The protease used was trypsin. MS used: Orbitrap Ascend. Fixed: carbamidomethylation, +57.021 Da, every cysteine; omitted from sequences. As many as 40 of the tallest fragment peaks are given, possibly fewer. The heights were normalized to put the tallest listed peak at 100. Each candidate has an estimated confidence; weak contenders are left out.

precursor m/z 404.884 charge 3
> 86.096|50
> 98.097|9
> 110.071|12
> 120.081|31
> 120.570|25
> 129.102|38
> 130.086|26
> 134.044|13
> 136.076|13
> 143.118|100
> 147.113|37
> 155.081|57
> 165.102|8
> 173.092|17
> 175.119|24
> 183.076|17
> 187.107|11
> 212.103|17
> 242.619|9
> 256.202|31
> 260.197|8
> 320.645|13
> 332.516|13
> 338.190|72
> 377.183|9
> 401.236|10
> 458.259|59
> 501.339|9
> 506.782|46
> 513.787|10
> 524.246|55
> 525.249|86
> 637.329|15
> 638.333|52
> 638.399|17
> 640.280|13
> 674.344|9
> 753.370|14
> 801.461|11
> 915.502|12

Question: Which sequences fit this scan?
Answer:
1. EAPNYHQIIK: 99%

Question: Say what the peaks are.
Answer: {"Imm-L/I": 86.096, "Imm-H": 110.071, "y1-H2O": 129.102, "y1-NH3": 130.086, "Imm-Y": 136.076, "y1": 147.113, "a2": 173.092, "b2-H2O": 183.076, "y2": 260.197, "y8^3": 338.190, "y6^2": 401.236, "y7^2": 458.259, "y4": 501.339, "y8^2": 506.782, "y5": 638.399, "PNYHQ internal": 640.280, "PNYHQI internal": 753.370, "y6": 801.461, "y7": 915.502}